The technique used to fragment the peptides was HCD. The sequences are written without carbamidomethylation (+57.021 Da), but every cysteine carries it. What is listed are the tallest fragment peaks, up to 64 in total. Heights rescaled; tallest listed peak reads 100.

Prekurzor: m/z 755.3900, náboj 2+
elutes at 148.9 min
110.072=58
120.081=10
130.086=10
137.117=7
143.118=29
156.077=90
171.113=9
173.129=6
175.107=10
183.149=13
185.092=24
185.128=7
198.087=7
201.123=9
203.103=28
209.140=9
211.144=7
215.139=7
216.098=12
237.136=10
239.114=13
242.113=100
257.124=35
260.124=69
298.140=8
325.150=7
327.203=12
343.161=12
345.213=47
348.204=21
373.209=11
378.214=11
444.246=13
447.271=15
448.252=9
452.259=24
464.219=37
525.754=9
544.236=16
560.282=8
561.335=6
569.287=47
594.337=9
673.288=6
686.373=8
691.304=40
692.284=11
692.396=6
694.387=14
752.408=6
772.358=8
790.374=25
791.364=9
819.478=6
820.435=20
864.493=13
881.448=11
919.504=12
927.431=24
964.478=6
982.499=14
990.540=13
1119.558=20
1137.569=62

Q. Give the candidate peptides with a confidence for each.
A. TTGIPIHVFGTETH
Confidence in the match: 0.99
Other possibilities: n/a

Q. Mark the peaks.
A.
- 156.077: y1
- 257.124: y2
- 544.236: y5
- 691.304: y6
- 790.374: y7
- 927.431: y8
- 464.219: y8++
- 1137.569: y10
- 569.287: y10++
- 203.103: b2
- 260.124: b3
- 373.209: b4
- 819.478: b8
- 239.114: y2-H2O
- 673.288: y6-H2O
- 772.358: y7-H2O
- 1119.558: y10-H2O
- 560.282: y10-H2O++
- 185.092: b2-H2O
- 242.113: b3-H2O
- 175.107: a2
- 345.213: a4
- 143.118: GI-CO internal
- 171.113: GI internal
- 183.149: IP-CO internal
- 209.140: HV-CO internal
- 211.144: IP internal
- 237.136: HV internal
- 348.204: PIH internal
- 447.271: PIHV internal
- 594.337: PIHVF internal
- 110.072: H immonium
- 120.081: F immonium
Likely also present: SSSQEAVQMLSSVR (2+, m/z 754.87): y4 448.252, y5 561.335, y7 820.435, y8 919.504, y9 990.540